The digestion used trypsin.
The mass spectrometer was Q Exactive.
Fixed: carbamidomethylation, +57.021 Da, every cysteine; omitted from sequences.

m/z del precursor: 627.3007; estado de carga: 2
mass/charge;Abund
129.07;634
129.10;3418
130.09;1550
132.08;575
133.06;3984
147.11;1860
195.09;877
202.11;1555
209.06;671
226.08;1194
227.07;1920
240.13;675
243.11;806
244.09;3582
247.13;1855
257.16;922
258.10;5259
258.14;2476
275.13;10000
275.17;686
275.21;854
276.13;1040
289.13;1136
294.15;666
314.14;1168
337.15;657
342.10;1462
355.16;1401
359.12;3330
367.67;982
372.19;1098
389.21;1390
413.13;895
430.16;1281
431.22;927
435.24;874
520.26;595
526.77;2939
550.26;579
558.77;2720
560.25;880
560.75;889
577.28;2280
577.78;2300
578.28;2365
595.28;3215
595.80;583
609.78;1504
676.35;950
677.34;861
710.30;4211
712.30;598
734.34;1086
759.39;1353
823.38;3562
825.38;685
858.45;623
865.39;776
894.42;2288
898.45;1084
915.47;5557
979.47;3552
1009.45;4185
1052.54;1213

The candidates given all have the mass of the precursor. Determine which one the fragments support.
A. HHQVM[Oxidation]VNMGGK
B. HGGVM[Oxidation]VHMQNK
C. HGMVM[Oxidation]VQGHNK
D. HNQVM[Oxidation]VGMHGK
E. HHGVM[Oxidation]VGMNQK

Answer: E
The matched b and y ions number 4 for A, 8 for B, 3 for C, 2 for D and 14 for E.

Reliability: firm, 99%
Peak assignments:
* 129.10 = y1-18
* 130.09 = y1-17
* 147.11 = y1
* 247.13 = a2
* 257.16 = y2-18
* 258.14 = y2-17
* 275.13 = b2
* 275.17 = y2
* 294.15 = int. HGV
* 314.14 = b3-18
* 367.67 = b7^2
* 372.19 = y3-17
* 389.21 = y3
* 431.22 = b4
* 520.26 = y4
* 526.77 = y10-64^2
* 550.26 = y10-17^2
* 558.77 = y10^2
* 560.25 = b5-18
* 577.28 = y5
* 676.35 = y6
* 734.34 = b7
* 759.39 = y7-64
* 823.38 = y7
* 865.39 = b8
* 915.47 = y9-64
* 979.47 = y9
* 1052.54 = y10-64